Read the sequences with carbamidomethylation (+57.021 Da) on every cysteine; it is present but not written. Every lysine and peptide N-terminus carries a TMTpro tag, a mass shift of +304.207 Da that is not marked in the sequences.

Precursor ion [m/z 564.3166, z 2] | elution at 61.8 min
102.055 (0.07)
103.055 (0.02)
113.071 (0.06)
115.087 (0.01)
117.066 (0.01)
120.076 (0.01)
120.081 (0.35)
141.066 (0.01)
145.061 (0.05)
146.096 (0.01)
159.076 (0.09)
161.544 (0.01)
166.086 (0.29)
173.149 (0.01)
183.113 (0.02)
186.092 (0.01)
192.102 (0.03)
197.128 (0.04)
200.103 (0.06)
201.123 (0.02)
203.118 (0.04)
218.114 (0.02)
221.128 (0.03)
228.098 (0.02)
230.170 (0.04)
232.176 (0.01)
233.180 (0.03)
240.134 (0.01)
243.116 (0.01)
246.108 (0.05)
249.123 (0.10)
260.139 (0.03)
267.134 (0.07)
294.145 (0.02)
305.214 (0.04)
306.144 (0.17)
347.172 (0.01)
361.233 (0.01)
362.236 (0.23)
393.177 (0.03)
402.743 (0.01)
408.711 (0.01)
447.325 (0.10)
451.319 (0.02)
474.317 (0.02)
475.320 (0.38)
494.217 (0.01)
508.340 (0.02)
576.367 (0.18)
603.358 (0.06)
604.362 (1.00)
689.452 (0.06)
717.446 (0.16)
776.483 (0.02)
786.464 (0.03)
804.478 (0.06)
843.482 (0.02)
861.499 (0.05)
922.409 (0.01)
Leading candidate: GLEISGTF (confidence 99%)
Modified residues: only the fixed ones
Formula: C45[13C]7H83N9[15N]2O16
Bonds covered: 7 of 7
Stretches of unproven order: none
Ions assigned: 166.086 y(1); 267.134 y(2); 362.236 b(1); 475.320 b(2); 604.362 b(3); 717.446 b(4); 804.478 b(5); 861.499 b(6); 249.123 y(2)-18; 306.144 y(3)-18; 393.177 y(4)-18; 786.464 b(5)-18; 843.482 b(6)-18; 447.325 a(2); 576.367 a(3); 689.452 a(4); 776.483 a(5); 117.066 SG-28 internal; 141.066 GT-18 internal; 145.061 SG internal; 159.076 GT internal; 183.113 IS-18 internal; 201.123 IS internal; 228.098 SGT-18 internal; 246.108 SGT internal; 102.055 imm(E); 120.081 imm(F); 305.214 intact tag

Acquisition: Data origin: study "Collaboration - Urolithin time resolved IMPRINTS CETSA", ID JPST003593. Organism(s): Homo sapiens. Time-resolved IMPRINTS-CETSA was used to profile changes in protein thermal stability and abundance in HEK293 cells treated with urolithin. Cells from three biological replicates treated with DMSO or urolithin for 30 min, 2 h, 6 h and 12 h were heated and multiplexed with TMT16 labels, and each multiplex was fractionated before LC-MS. Experimental condition: strain: HEK293; material: cells; fraction: 8. The digestion used trypsin. Fragment spectra were generated by HCD and measured on Q Exactive.